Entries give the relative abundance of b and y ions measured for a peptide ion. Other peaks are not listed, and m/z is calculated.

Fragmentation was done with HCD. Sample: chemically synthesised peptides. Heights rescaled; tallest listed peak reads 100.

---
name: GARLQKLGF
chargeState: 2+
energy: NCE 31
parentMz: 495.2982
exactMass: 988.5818
MZ: [654.405, 384.248, 526.310, 166.086, 223.108, 412.759, 767.489, 398.251, 464.287, 285.167, 327.706, 129.066, 336.192, 824.510, 353.218]
h: [100, 86, 51, 45, 45, 36, 28, 14, 14, 13, 13, 7, 7, 7, 4]
label: ["b6", "b7^2", "b5", "y1", "y2", "b8^2", "b7", "b4", "y4", "b3", "b6^2", "b2", "y3", "b8", "y6^2"]

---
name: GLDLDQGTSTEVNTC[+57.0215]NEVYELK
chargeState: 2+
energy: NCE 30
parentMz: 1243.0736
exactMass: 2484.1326
MZ: [286.140, 552.303, 1269.578, 260.197, 651.371, 1054.487, 1368.646, 1155.535, 514.251, 1685.769, 389.239, 399.224, 894.457, 1497.689, 171.113, 147.113, 800.378, 780.414, 642.309, 1598.737]
h: [100, 97, 89, 52, 41, 39, 35, 31, 29, 27, 25, 25, 25, 23, 22, 20, 12, 11, 10, 9]
label: ["b3", "y4", "y10", "y2", "y5", "y8", "y11", "y9", "b5", "y14", "y3", "b4", "y7", "y12", "b2", "y1", "b8", "y6", "b6", "y13"]

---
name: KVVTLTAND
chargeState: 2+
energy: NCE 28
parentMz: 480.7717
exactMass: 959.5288
MZ: [248.088, 713.456, 541.371, 642.419, 327.239, 134.045, 420.173, 827.499, 319.125, 428.287, 634.304, 228.171, 321.713, 533.257, 733.373, 357.231, 414.253]
h: [100, 91, 84, 73, 65, 40, 28, 27, 22, 21, 14, 9, 9, 8, 3, 2, 2]
label: ["y2", "b7", "b5", "b6", "b3", "y1", "y4", "b8", "y3", "b4", "y6", "b2", "b6^2", "y5", "y7", "b7^2", "b8^2"]

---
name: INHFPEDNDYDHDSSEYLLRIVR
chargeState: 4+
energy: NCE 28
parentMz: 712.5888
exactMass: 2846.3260
MZ: [779.365, 365.193, 828.387, 512.262, 744.402, 801.915, 466.806, 675.872, 589.300, 618.359, 496.604, 883.447, 175.119, 665.657, 1055.495, 703.999, 1168.543, 228.134, 1120.017, 747.014, 997.982, 1082.454, 534.946, 541.731, 609.314, 627.643, 853.384, 874.074, 940.961, 1360.544]
h: [100, 38, 27, 17, 17, 14, 12, 12, 11, 11, 9, 9, 8, 8, 8, 7, 7, 6, 5, 4, 4, 4, 3, 2, 2, 2, 2, 2, 2, 2]
label: ["y19^3", "b3", "y20^3", "b4", "y12^2", "y13^2", "y7^2", "y11^2", "y14^3", "y10^2", "y12^3", "y14^2", "y1", "y16^3", "y17^2", "y17^3", "y19^2", "b2", "y18^2", "y18^3", "y16^2", "b9", "y13^3", "b9^2", "b5", "y15^3", "b7", "y21^3", "y15^2", "b11"]

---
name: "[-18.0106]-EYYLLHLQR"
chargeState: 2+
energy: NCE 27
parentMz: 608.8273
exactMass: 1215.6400
MZ: [553.320, 666.405, 438.166, 551.250, 416.262, 303.178, 390.248, 471.780, 801.393, 175.119, 333.706, 779.489, 277.164, 664.334, 914.477, 1042.536, 942.552, 275.103]
h: [100, 57, 45, 38, 37, 20, 19, 18, 14, 13, 13, 12, 11, 6, 5, 5, 2, 1]
label: ["y4", "y5", "b3", "b4", "y3", "y2", "y6^2", "y7^2", "b6", "y1", "y5^2", "y6", "y4^2", "b5", "b7", "b8", "y7", "b2"]

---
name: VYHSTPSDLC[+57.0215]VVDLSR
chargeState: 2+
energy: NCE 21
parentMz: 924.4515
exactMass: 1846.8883
MZ: [793.386, 1260.625, 588.278, 1448.705, 400.198, 793.880, 1361.673]
h: [100, 83, 33, 33, 17, 17, 17]
label: ["y14^2", "y11", "b5", "y13", "b3", "b14^2", "y12"]

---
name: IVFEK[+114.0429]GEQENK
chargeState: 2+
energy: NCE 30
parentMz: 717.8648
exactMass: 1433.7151
MZ: [704.321, 611.789, 213.160, 1222.570, 946.459, 1075.501, 261.156, 661.323, 518.257, 473.733, 390.198, 360.228, 147.113, 647.299, 538.254, 489.271, 731.409, 1321.638, 917.473, 1045.531, 1174.574, 1288.617, 788.430]
h: [100, 94, 88, 87, 62, 39, 34, 30, 21, 19, 16, 14, 13, 12, 10, 8, 8, 6, 3, 2, 2, 2, 1]
label: ["y6", "y9^2", "b2", "y9", "y7", "y8", "y2", "y10^2", "y4", "y7^2", "y3", "b3", "y1", "y5", "y8^2", "b4", "b5", "y10", "b7", "b8", "b9", "b10", "b6"]

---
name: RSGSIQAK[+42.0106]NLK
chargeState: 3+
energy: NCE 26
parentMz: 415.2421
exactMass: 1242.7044
MZ: [147.113, 388.194, 615.382, 501.278, 544.345, 428.766, 743.441, 374.240, 260.197, 315.172]
h: [100, 97, 65, 58, 29, 17, 17, 16, 8, 5]
label: ["y1", "b4", "y5", "b5", "y4", "y7^2", "y6", "y3", "y2", "b6^2"]

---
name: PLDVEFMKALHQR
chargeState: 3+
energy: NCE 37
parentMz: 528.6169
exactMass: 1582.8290
MZ: [624.358, 211.144, 752.453, 175.119, 553.320, 883.493, 440.236, 326.171, 1030.562, 687.353, 515.784, 1159.604, 303.178, 376.730, 743.895, 629.840, 580.306, 442.250, 554.282, 425.239, 701.350, 220.622, 312.682]
h: [100, 67, 59, 44, 41, 41, 37, 35, 31, 22, 20, 18, 17, 15, 14, 13, 12, 11, 8, 6, 6, 4, 4]
label: ["y5", "b2", "y6", "y1", "y4", "y7", "y3", "b3", "y8", "y11^2", "y8^2", "y9", "y2", "y6^2", "y12^2", "y10^2", "y9^2", "y7^2", "b5", "b4", "b6", "y3^2", "y5^2"]

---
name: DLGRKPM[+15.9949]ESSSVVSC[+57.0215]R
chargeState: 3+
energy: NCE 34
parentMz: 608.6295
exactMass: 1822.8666
MZ: [521.250, 422.182, 620.318, 707.350, 794.383, 881.415, 798.385, 175.119, 229.118, 442.241, 515.753, 1010.457, 627.776, 472.237, 559.269, 335.150, 602.785, 652.319, 261.129, 334.198, 407.716, 691.824, 286.140, 701.853, 310.663, 667.389, 745.369, 769.874, 814.424, 943.467]
h: [100, 57, 45, 45, 40, 27, 25, 24, 23, 13, 13, 11, 10, 9, 9, 8, 8, 6, 4, 3, 3, 3, 2, 2, 1, 1, 1, 1, 1, 1]
label: ["y4", "y3", "y5", "y6", "y7", "y8", "y14^2", "y1", "b2", "b4", "b9^2", "y9", "y11^2", "b8^2", "b10^2", "y2", "b11^2", "b12^2", "y4^2", "b6^2", "b7^2", "y12^2", "b3", "b13^2", "y5^2", "b6", "b14^2", "y13^2", "b7", "b8"]

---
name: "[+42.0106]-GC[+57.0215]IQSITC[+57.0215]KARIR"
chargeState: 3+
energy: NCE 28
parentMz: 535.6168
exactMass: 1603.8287
MZ: [616.848, 552.819, 673.390, 260.070, 373.154, 452.761, 509.303, 753.406, 175.119]
h: [100, 51, 38, 36, 8, 8, 8, 3, 2]
label: ["y10^2", "y9^2", "y11^2", "b2", "b3", "y7^2", "y8^2", "y12^2", "y1"]

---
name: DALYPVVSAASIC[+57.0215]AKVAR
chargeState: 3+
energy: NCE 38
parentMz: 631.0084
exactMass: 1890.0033
MZ: [187.071, 1133.609, 300.155, 904.503, 975.540, 704.387, 1232.678, 567.308, 175.119, 616.843, 1046.578, 817.471, 544.357, 714.903, 523.792, 488.274, 345.224, 452.755, 246.156, 473.319, 1331.746, 666.377, 352.697, 409.239, 758.408]
h: [100, 96, 90, 68, 60, 55, 52, 42, 38, 36, 35, 28, 19, 17, 15, 14, 13, 11, 9, 9, 9, 8, 6, 4, 3]
label: ["b2", "y11", "b3", "y8", "y9", "y6", "y12", "y11^2", "y1", "y12^2", "y10", "y7", "y5", "y14^2", "y10^2", "y9^2", "y3", "y8^2", "y2", "y4", "y13", "y13^2", "y6^2", "y7^2", "b7"]

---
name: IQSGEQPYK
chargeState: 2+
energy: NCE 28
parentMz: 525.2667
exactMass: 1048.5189
MZ: [808.384, 242.150, 407.229, 721.352, 936.442, 468.725, 535.287, 147.113, 329.182, 310.176, 664.330]
h: [100, 33, 22, 10, 10, 8, 5, 4, 3, 2, 1]
label: ["y7", "b2", "y3", "y6", "y8", "y8^2", "y4", "y1", "b3", "y2", "y5"]

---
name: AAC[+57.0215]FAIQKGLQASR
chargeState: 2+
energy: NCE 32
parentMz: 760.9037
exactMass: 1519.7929
MZ: [887.506, 631.352, 1000.590, 759.447, 1071.627, 303.112, 689.867, 521.218, 1218.695, 450.181, 609.851, 333.188, 634.302, 725.385, 461.247, 536.317, 175.119, 574.331, 500.799, 143.081, 1378.726, 262.151, 762.360, 1060.561]
h: [100, 84, 73, 63, 57, 44, 44, 41, 30, 23, 18, 16, 13, 13, 11, 10, 9, 9, 6, 3, 3, 2, 2, 2]
label: ["y8", "y6", "y9", "y7", "y10", "b3", "y12^2", "b5", "y11", "b4", "y11^2", "y3", "b6", "y13^2", "y4", "y10^2", "y1", "y5", "y9^2", "b2", "y12", "y2", "b7", "b10"]